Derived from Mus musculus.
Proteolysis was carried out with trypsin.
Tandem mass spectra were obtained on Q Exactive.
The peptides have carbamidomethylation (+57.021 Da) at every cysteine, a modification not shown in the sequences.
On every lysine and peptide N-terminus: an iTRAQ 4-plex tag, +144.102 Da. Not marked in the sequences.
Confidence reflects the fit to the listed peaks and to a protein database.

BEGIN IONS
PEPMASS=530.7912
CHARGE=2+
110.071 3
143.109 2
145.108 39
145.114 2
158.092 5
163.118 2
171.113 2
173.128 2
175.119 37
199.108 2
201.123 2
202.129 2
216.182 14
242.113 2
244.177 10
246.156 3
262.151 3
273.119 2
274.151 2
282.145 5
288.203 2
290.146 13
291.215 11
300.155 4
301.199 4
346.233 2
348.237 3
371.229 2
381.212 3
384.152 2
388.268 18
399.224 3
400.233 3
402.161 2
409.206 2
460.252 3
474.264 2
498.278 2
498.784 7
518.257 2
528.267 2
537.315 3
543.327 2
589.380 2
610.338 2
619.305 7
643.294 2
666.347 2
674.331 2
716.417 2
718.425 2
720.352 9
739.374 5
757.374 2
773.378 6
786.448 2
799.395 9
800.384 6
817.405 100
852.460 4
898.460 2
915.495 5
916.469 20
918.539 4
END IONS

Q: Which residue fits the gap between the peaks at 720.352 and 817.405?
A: The interval measures 97.053 and matches proline (P), residue mass 97.053.

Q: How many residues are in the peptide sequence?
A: It contains 8 residues.

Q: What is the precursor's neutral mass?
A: 1059.568 Da, found by subtracting 1.00728 from the m/z and multiplying the difference by 2.

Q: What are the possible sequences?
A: VPTTVEDR (very high)

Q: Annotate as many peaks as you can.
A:
- tag ion, 145.11
- y1-NH3, 158.09
- internal-PT-CO, 171.11
- internal-TV-CO, 173.13
- y1, 175.12
- internal-PT, 199.11
- internal-TV, 201.12
- a1, 216.18
- b1, 244.18
- y2-NH3, 273.12
- internal-PTT-H2O, 282.15
- y2, 290.15
- internal-PTT, 300.16
- internal-PTTV, 399.22
- y3-NH3, 402.16
- y7(2+), 409.21
- y4, 518.26
- internal-PTTVE, 528.27
- b4, 543.33
- y5, 619.31
- internal-PTTVED, 643.29
- y6, 720.35
- y7-H2O, 799.40
- y7-NH3, 800.38
- y7, 817.41